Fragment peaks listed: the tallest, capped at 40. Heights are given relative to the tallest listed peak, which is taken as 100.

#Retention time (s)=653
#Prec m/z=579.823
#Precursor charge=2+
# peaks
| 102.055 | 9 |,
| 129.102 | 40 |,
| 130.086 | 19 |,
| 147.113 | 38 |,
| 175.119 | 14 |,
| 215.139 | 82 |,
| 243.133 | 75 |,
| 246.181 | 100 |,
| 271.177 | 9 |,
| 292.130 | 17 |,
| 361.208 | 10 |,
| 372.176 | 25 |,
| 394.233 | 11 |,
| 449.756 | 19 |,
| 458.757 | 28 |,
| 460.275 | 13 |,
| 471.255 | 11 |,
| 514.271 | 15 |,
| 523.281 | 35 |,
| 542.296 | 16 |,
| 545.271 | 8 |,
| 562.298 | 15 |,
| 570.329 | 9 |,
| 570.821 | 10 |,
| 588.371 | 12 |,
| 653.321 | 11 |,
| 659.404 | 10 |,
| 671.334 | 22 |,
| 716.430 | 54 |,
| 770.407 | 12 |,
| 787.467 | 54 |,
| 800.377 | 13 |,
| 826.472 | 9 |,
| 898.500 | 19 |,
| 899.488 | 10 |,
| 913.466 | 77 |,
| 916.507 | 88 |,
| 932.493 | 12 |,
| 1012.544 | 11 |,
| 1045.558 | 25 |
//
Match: LEEAGAKVDVK [confident]
Elemental formula: C50H87N13O18
Monoisotopic mass: 1157.6292 Da
Explained intensity: 82%
Bonds covered: 10 of 10
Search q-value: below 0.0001
Precursor neutral mass: 1157.631 Da
Stretches of unproven order: none
Annotated peaks: immonium E 102.055, y1-H2O 129.102, y1-NH3 130.086, y1 147.113, a2 215.139, b2 243.133, y2 246.181, y3 361.208, b3 372.176, y8++ 394.233, y9-H2O++ 449.756, y9++ 458.757, y4 460.275, y10-H2O++ 514.271, y10++ 523.281, precursor-H2O++ 570.821, y5 588.371, y6 659.404, y7 716.430, y8 787.467, y9-H2O 898.500, y9-NH3 899.488, b9 913.466, y9 916.507, y10 1045.558

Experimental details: The sample derives from Akkermansia muciniphila ATCC BAA-835. Sample details: strain: MucT (ATCC BAA-835); material: cells; medium: basal medium; treatment: vehicle control; time: 21 h. Cleaved with trypsin. Tandem mass spectra were obtained on Orbitrap Exploris 480 by means of HCD fragmentation.